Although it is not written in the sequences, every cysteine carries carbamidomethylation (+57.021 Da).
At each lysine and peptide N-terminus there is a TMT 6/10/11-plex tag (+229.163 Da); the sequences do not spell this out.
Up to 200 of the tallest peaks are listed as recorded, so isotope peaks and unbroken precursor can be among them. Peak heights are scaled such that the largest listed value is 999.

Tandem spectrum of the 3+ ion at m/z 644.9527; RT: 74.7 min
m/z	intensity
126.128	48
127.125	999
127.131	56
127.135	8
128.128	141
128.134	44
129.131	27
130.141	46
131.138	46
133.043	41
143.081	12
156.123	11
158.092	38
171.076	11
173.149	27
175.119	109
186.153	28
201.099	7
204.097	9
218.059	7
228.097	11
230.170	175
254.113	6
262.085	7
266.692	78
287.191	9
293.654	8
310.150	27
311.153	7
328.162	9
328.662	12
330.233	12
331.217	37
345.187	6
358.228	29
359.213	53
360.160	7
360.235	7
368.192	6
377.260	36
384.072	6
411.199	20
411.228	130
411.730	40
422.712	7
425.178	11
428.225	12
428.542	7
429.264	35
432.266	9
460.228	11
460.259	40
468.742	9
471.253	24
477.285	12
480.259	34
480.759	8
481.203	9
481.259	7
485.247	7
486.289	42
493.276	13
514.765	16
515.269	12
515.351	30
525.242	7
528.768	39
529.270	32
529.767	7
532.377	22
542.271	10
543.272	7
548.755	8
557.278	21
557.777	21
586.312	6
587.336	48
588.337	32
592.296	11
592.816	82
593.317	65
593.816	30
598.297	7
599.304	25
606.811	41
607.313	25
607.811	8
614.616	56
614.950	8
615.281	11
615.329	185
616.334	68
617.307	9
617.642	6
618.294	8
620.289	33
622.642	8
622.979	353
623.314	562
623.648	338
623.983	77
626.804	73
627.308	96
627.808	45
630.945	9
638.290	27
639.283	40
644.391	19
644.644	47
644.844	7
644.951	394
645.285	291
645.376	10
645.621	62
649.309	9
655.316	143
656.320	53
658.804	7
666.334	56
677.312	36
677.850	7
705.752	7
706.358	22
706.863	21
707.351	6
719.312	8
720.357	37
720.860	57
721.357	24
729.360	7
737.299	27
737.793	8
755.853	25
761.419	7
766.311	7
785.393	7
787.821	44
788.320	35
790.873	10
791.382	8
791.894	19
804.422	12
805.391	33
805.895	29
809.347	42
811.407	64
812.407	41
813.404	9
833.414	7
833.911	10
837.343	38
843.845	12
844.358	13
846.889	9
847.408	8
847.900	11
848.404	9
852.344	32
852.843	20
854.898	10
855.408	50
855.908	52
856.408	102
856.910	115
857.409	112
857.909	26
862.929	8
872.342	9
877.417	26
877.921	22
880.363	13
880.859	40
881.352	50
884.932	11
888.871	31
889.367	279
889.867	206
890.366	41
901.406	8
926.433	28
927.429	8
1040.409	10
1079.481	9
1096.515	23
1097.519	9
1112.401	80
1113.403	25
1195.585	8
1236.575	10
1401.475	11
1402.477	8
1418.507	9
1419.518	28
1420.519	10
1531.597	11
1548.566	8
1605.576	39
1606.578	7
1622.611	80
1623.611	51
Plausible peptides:
  ETCGCCDCEKR 99%
Modifications: only the fixed ones
Monoisotopic mass: 1931.8364 Da
Share of listed intensity explained: 39%
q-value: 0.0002
From protein: Collagen alpha-2(VI) chain (COL6A2, P12110)
Protein positions: 600-610
Taxon: Homo sapiens
Observed mass: 1931.836 Da
Order taken from the database: none
Matched peaks: reporter 126.128 | reporter 127.125 | reporter 127.131 | reporter 127.135 | reporter 128.128 | reporter 128.134 | reporter 129.131 | reporter 130.141 | reporter 131.138 | immonium C(cam) 133.043 | y1-17 158.092 | y1 175.119 | cleaved tag 230.170 | y2(2+) 266.692 | y3(2+) 331.217 | b1 359.213 | y4(2+) 411.228 | y4(2+) isotope 411.730 | a2 432.266 | y5-17(2+) 460.228 | b2 460.259 | y5(2+) 468.742 | y2-17 515.351 | y2 532.377 | y6(2+) 548.755 | a3 592.296 | b3 620.289 | parent-17(3+) 639.283 | parent(3+) 644.951 | parent(3+) isotope 645.285 | parent(3+) 2nd isotope 645.621 | b4 677.312 | y9(2+) 737.299 | y10(2+) 787.821 | y10(2+) isotope 788.320 | y4-17 804.422 | a5 809.347 | b5 837.343 | y6-17 1079.481 | y6 1096.515 | y6 isotope 1097.519 | b7 1112.401 | b7 isotope 1113.403 | b9 1401.475 | b9 isotope 1402.477

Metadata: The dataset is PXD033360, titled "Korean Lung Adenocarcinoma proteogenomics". Organism of origin: Homo sapiens. Protein cleavage by trypsin. Fragment spectra were generated by HCD and measured on Q Exactive.